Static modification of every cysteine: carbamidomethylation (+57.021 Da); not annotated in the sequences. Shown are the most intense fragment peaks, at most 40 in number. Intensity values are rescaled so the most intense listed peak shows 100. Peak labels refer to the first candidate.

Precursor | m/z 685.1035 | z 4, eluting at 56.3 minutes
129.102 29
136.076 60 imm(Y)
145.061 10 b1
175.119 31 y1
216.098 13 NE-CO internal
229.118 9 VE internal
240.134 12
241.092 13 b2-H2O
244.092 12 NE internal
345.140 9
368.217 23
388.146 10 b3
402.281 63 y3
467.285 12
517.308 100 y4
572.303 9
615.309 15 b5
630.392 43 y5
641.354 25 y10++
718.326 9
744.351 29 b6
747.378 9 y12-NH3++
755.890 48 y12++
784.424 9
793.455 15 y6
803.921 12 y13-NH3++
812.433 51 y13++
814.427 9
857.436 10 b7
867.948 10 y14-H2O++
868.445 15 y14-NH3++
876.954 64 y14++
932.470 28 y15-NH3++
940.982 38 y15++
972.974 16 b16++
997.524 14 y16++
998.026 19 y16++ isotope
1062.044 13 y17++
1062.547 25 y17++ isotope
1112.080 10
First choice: (+43.01)-TNEKVELQELNDRFANYIDKVR (very high)
Mods: carbamylation on the N-terminus
Chemical formula: C118H189N35O40
Calculated mass: 2736.3831 Da
Cleavages seen: 14 of 21
Observed mass: 2736.385 Da
Stretches of unproven order: N2-E3, K4-V5, N11-D12, R13-N16, K20-V21

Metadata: The biological material was derived from Homo sapiens. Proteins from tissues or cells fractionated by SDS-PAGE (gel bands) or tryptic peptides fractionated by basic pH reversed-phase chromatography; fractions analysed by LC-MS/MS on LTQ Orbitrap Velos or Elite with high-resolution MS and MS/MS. Experimental condition: clinical group: histologically normal; time: fetal; material: heart; extract: basic reversed-phase peptide fractionation; method: basic reversed-phase fractionation, LTQ Orbitrap Elite; fraction: 07. Cleaved with trypsin. Method used for fragmentation: HCD.